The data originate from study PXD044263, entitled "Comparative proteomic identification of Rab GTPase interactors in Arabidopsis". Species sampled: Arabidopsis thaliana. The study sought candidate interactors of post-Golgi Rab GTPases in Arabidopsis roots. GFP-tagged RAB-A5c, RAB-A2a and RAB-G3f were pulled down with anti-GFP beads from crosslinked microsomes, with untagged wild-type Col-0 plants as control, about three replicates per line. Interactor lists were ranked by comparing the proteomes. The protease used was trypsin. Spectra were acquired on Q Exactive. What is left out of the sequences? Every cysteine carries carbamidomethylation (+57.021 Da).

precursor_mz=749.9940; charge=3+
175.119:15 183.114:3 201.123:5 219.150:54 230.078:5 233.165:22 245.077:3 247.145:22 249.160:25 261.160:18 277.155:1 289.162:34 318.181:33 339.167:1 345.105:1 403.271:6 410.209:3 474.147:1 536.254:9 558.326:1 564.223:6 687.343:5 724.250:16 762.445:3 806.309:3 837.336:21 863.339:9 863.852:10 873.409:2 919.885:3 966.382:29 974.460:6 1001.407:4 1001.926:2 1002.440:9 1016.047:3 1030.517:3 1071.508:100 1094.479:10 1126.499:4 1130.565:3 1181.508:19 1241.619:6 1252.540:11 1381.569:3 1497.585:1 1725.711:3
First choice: FVYINDDEASKELCCDNR
Confidence in the match: 0.99
Alternative assignments: none found
Theoretical neutral mass: 2246.9572 Da | Share of listed intensity explained: 54% | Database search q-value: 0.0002 | Observed mass: 2246.960 Da | Order not fixed by the main ion series: F1-V2, N5-D7, C15-D16
Annotated peaks: 175.119: y1; 289.162: y2; 564.223: y4; 724.250: y5; 837.336: y6; 966.382: y7; 1094.479: y8; 1181.508: y9; 1252.540: y10; 1381.569: y11; 1725.711: y14; 863.339: y14(2+); 919.885: y15(2+); 1001.407: y16(2+); 247.145: b2; 410.209: b3; 219.150: a2; 230.078: int(ND); 245.077: int(DE); 249.160: int(YI-CO); 277.155: int(YI); 345.105: int(NDD); 474.147: int(NDDE)